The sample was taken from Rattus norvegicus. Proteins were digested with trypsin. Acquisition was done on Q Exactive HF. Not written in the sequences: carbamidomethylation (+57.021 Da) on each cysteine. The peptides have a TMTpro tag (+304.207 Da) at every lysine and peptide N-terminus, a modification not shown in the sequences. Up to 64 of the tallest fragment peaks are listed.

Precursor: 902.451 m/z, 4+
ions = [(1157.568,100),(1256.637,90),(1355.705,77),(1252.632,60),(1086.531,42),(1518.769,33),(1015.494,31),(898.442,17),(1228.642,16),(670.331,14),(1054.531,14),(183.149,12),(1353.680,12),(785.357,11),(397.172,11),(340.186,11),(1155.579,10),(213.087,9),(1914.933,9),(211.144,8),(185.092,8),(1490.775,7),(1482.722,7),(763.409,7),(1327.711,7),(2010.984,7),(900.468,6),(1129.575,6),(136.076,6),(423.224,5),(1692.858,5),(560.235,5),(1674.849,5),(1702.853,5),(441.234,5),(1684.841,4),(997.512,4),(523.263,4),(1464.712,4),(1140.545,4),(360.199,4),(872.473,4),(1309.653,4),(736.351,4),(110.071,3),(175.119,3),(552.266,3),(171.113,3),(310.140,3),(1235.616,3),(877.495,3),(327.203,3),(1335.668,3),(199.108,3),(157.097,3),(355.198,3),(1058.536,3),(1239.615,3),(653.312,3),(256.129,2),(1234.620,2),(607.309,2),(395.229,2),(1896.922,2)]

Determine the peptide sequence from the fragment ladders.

The precursor ion (m/z 902.451, charge 4+) has a neutral mass of 3605.775 Da.

y ions in order from the C-terminus, measured from water plus a proton (19.018):
y1 175.119: +156.101 = R
y3 360.199: +185.080 = tentatively A + N, or G + Q, order unknown
y4 523.263: +163.064 = Y
y5 670.331: +147.068 = F
y6 785.357: +115.026 = D
y7 898.442: +113.085 = L/I
y8 997.512: +99.070 = V
y9 1054.531: +57.019 = G
y10 1155.579: +101.048 = T
y11 1252.632: +97.053 = P
y12 1353.680: +101.048 = T
y13 1482.722: +129.042 = E
y15 1692.858: +210.136 = tentatively L/I + P, order unknown
MH+ minus the last y ion: 1913.92 = a gap that this step does not resolve

b fragments, read from the N-terminus, starting with one proton (1.007):
b? 763.409: +762.402 = a gap that this step does not resolve
b? 900.468: +137.059 = H
b? 1015.494: +115.026 = D
b? 1086.531: +71.037 = A
b? 1157.568: +71.037 = A
b? 1256.637: +99.069 = V
b? 1355.705: +99.068 = V
b? 1518.769: +163.064 = Y
b? 1702.853: +184.084 = tentatively P + S, order unknown
b? 1914.933: +212.080 = tentatively D + P, order unknown

Sequence with mass gaps: <762.402>HDAAVVY<184.084><212.080><210.136>ETPTGVLDFY<185.080>R. Any L could be I.

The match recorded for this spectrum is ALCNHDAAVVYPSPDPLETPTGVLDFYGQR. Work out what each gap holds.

762.402 = [+304.2071]-ALC[+57.0215]N (calculated 762.402)
184.084 = PS (calculated 184.085)
212.080 = PD (calculated 212.080)
210.136 = PL (calculated 210.137)
185.080 = GQ (calculated 185.080)
Total: 3605.779 Da calculated, 3605.775 Da from the precursor.

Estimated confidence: secure
Annotation:
* 110.071 = immonium H
* 136.076 = immonium Y
* 157.097 = GV internal
* 171.113 = AV internal
* 175.119 = y1
* 183.149 = PL-CO internal
* 185.092 = PS internal
* 199.108 = TP internal
* 211.144 = PL internal
* 213.087 = PD internal
* 256.129 = PTG internal
* 310.140 = PDP internal
* 340.186 = PLE internal
* 355.198 = PTGV internal
* 360.199 = y3
* 397.172 = PSPD internal
* 423.224 = PDPL internal
* 441.234 = PLET internal
* 523.263 = y4
* 552.266 = PDPLE internal
* 607.309 = PSPDPL internal
* 653.312 = PDPLET internal
* 670.331 = y5
* 763.409 = b4
* 785.357 = y6
* 872.473 = a5
* 898.442 = y7
* 900.468 = b5
* 997.512 = y8
* 1015.494 = b6
* 1054.531 = y9
* 1058.536 = a7
* 1086.531 = b7
* 1129.575 = a8
* 1140.545 = b8-NH3
* 1155.579 = y10
* 1157.568 = b8
* 1228.642 = a9
* 1234.620 = y11-H2O
* 1235.616 = y11-NH3
* 1239.615 = b9-NH3
* 1252.632 = y11
* 1256.637 = b9
* 1327.711 = a10
* 1335.668 = y12-H2O
* 1353.680 = y12
* 1355.705 = b10
* 1464.712 = y13-H2O
* 1482.722 = y13
* 1490.775 = a11
* 1518.769 = b11
* 1674.849 = y15-H2O
* 1684.841 = b13-H2O
* 1692.858 = y15
* 1702.853 = b13
* 1896.922 = b15-H2O
* 1914.933 = b15